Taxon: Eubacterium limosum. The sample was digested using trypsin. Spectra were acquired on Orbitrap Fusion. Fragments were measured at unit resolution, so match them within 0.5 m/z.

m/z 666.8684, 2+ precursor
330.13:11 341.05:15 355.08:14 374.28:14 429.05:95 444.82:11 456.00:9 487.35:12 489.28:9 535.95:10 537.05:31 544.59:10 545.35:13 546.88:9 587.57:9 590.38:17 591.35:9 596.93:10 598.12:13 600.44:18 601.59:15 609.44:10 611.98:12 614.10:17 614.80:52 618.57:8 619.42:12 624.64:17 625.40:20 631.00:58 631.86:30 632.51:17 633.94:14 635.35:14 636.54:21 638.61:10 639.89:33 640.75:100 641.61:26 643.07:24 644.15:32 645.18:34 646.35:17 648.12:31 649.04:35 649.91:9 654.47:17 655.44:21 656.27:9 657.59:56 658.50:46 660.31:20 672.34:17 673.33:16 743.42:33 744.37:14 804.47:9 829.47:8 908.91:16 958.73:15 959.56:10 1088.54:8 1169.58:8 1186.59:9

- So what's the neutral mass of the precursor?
  Subtract 1.00728 from the m/z and multiply the result by 2: 1331.722 Da.

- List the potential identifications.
  FLNSQAGQLGAVK
Certainty: 99%

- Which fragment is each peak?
  657.59 = prec-H2O++, 743.42 = y8+, 537.05 = y11++, 590.38 = b5+, 672.34 = y7+, 374.28 = y4+, 744.37 = y8+ M+1, 487.35 = y5+, 1186.59 = b12+, 591.35 = b5+ M+1, 1169.58 = b12-NH3+, 829.47 = b8-NH3+

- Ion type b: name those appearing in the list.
  b5 and b12.